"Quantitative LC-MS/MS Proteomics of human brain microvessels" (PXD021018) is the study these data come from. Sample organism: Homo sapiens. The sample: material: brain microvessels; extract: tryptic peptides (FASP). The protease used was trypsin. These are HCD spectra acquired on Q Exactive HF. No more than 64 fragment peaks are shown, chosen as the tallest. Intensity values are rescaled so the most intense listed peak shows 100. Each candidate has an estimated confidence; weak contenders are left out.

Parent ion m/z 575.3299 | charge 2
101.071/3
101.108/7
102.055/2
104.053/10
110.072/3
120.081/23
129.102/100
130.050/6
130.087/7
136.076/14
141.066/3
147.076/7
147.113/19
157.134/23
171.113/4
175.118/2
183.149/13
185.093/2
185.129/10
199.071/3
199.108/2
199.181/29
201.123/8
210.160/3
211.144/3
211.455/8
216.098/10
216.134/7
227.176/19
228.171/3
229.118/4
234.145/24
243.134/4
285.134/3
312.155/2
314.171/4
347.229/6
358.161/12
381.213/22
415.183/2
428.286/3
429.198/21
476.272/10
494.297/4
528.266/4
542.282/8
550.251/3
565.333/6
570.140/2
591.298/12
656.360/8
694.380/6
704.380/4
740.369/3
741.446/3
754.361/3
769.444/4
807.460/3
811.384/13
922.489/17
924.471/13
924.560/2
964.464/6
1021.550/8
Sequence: KVDIEAIFSK
Posterior probability: 0.99
Lower-ranked matches: none in contention
Chemical formula: C53H88N12O16 | Calculated mass: 1148.6441 Da | Precursor mass error: +1.0 ppm | Intensity explained: 52% | Cleavages seen: 9 of 9 | Source protein: RNA-binding Raly-like protein (RALYL, Q86SE5) | Taxon: Homo sapiens | Neutral mass: 1148.645 Da | Residues whose order the peaks leave open: none
Peak identities:
m/z 147.113: y1
m/z 234.145: y2
m/z 381.213: y3
m/z 494.297: y4
m/z 565.333: y5
m/z 694.380: y6
m/z 807.460: y7
m/z 922.489: y8
m/z 1021.550: y9
m/z 228.171: b2
m/z 656.360: b6
m/z 769.444: b7
m/z 129.102: y1-H2O
m/z 130.087: y1-NH3
m/z 216.134: y2-H2O
m/z 210.160: b2-H2O
m/z 211.144: b2-NH3
m/z 101.108: a1
m/z 741.446: a7
m/z 314.171: internal IEA
m/z 358.161: internal DIE
m/z 429.198: internal DIEA
m/z 102.055: E immonium
m/z 120.081: F immonium